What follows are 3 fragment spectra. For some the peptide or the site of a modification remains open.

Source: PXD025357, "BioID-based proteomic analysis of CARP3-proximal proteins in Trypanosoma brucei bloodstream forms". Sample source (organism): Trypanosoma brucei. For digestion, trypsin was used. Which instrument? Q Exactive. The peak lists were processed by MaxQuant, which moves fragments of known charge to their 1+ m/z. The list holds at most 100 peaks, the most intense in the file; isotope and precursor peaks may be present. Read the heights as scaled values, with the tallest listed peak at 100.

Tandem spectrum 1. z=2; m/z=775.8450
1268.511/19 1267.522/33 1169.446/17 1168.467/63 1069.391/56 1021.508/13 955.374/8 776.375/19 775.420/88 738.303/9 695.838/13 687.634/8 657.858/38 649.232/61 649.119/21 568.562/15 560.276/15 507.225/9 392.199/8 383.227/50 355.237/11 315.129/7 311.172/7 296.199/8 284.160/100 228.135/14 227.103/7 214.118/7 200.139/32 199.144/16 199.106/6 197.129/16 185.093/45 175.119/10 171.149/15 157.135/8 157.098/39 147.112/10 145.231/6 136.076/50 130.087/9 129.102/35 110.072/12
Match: no confident match

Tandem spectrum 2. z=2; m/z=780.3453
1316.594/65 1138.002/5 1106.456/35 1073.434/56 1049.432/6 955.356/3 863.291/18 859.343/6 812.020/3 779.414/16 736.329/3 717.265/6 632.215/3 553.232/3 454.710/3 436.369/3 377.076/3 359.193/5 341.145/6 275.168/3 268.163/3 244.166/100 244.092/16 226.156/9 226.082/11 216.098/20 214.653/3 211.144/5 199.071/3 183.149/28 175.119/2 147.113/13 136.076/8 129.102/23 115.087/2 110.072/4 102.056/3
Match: no peptide assigned

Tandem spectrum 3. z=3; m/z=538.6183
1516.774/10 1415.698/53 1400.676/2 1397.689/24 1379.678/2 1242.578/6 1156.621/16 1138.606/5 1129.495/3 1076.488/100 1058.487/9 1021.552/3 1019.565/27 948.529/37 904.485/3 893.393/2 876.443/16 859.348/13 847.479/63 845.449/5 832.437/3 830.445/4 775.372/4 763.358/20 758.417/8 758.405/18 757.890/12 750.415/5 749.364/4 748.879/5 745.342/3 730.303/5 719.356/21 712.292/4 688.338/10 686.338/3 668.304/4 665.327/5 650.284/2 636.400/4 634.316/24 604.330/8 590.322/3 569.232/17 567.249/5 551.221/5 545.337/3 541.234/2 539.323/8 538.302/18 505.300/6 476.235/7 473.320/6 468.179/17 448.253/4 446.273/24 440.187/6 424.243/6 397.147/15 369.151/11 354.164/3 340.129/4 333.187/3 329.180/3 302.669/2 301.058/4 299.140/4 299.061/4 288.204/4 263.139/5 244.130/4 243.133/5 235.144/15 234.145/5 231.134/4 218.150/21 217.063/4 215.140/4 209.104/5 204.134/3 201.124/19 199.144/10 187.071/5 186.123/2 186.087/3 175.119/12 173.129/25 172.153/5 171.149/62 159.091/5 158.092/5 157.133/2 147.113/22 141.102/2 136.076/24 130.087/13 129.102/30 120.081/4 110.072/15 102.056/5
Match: VVGSDHATPNYK[+57.0215]LR
Confidence: 0.90
Alternative assignments: none close
Backbone bonds with an ion: 9 of 13 | Protein: Acetyl-CoA carboxylase, putative (Tb08.10K10.720, Q57YR7) | Position in protein: 824-837 | Taxon: Trypanosoma brucei
Interpreted peaks: 110.07 [imm H], 136.08 [imm Y], 158.09 [y1-NH3], 171.15 [a2], 172.15 [a2 iso1], 175.12 [y1], 199.14 [b2], 244.13 [int(VGS)], 288.20 [y2], 397.15 [int(GSDH)], 424.24 [y6^2], 473.32 [y3], 748.88 [y13-H2O^2], 749.36 [b8-H2O], 757.89 [y13^2], 830.45 [y6-NH3], 847.48 [y6], 948.53 [y7], 1019.57 [y8], 1138.61 [y9-H2O], 1156.62 [y9], 1397.69 [y12-H2O], 1415.70 [y12]